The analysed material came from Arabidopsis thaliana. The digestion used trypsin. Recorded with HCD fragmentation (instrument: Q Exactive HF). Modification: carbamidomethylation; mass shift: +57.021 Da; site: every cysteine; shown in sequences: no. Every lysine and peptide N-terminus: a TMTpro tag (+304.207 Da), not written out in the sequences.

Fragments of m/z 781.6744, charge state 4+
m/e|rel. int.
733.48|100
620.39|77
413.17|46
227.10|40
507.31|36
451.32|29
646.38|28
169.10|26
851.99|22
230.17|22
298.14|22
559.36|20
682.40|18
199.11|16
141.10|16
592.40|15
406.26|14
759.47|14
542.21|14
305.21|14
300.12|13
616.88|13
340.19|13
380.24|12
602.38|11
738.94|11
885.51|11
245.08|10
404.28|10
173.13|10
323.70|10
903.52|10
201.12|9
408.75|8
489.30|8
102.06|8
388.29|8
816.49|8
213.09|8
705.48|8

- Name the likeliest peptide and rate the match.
  1) TTILPAEDEM[+15.9949]PEIMDSFKK | 99%

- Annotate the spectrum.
  102.06 -> imm. E | 141.10 -> PA-CO internal | 169.10 -> PA internal | 199.11 -> PE-CO internal | 227.10 -> PE internal | 245.08 -> ED internal | 298.14 -> PAE internal | 305.21 -> intact tag | 340.19 -> PEI internal | 406.26 -> b1 | 413.17 -> PAED internal | 451.32 -> y1 | 489.30 -> b2-H2O | 507.31 -> b2 | 542.21 -> PAEDE internal | 559.36 -> y4++ | 592.40 -> a3 | 602.38 -> b3-H2O | 616.88 -> y5++ | 620.39 -> b3 | 682.40 -> y6++ | 705.48 -> a4 | 733.48 -> b4 | 738.94 -> y7++ | 851.99 -> y9++